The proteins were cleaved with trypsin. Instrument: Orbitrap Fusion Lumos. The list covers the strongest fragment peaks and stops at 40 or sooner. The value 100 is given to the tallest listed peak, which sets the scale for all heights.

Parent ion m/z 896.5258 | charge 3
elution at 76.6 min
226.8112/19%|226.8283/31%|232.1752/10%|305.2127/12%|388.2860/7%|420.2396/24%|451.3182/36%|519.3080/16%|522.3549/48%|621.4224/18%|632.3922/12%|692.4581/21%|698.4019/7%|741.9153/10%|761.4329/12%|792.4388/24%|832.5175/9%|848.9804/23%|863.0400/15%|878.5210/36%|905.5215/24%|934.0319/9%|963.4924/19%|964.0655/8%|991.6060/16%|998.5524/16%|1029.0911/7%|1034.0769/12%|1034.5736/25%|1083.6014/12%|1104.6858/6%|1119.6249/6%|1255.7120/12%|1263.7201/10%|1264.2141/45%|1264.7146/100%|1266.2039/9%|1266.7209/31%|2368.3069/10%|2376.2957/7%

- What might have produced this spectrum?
  (tmtpro)-DVIESDK(tmtpro)STLLGEAVAK(tmtpro) [0.99]

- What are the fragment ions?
  y1 451.3182 | y2 522.3549 | y3 621.4224 | y4 692.4581 | y6 878.5210 | y7 991.6060 | y8 1104.6858 | y11++ 863.0400 | y13++ 964.0655 | b1 420.2396 | b2 519.3080 | b3 632.3922 | b4 761.4329 | b6 963.4924 | b7++ 698.4019 | b8++ 741.9153 | b9++ 792.4388 | b10++ 848.9804 | b11++ 905.5215 | b12++ 934.0319 | b13++ 998.5524 | b14++ 1034.0769 | b15++ 1083.6014 | tag ion 305.2127 | b14++ M+1 1034.5736

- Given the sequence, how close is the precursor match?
  Theory gives m/z 896.5264; the error is then -0.7 ppm.